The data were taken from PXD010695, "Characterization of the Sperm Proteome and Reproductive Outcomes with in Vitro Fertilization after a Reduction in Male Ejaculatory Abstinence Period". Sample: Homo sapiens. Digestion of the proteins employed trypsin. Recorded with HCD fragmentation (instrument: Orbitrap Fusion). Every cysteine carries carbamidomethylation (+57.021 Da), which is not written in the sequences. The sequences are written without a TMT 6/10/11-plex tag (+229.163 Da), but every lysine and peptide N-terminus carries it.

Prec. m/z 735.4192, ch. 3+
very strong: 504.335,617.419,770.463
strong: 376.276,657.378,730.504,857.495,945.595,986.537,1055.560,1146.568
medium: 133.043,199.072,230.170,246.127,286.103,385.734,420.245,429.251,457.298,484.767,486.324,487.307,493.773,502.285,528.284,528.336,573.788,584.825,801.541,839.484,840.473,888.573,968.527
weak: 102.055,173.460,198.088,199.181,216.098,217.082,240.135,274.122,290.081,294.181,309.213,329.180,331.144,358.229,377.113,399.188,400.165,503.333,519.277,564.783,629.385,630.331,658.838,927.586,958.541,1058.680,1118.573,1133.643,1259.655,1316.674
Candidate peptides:
1. QVAELSECIGSALIQK (very high)
PTMs: only the fixed ones; Theoretical neutral mass: 2203.2288 Da; Precursor error: +3.2 ppm; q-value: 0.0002; Protein: Long-chain-fatty-acid--CoA ligase 1 (ACSL1, P33121); Position in protein: 125-140; Observed mass: 2203.236 Da; Order not shown by the fragments: none
Interpreted peaks: 102.055 = E immonium, 133.043 = C(cam) immonium, 198.088 = internal GSA-H2O, 199.072 = internal SE-H2O, 216.098 = internal GSA, 217.082 = internal SE, 230.170 = cleaved tag, 246.127 = internal CI-CO, 274.122 = internal CI, 290.081 = internal EC, 309.213 = y(3)²⁺, 329.180 = internal IGSA, 331.144 = internal CIG, 358.229 = b(1), 376.276 = y(1), 377.113 = internal SEC, 457.298 = b(2), 486.324 = y(2)-H2O, 487.307 = y(2)-NH3, 504.335 = y(2), 528.336 = b(3), 617.419 = y(3), 629.385 = a(4), 657.378 = b(4), 730.504 = y(4), 770.463 = b(5), 801.541 = y(5), 839.484 = b(6)-H2O, 840.473 = b(6)-NH3, 857.495 = b(6), 888.573 = y(6), 927.586 = y(7)-H2O, 945.595 = y(7), 958.541 = a(7), 968.527 = b(7)-H2O, 986.537 = b(7), 1058.680 = y(8), 1118.573 = a(8), 1146.568 = b(8), 1259.655 = b(9), 1316.674 = b(10)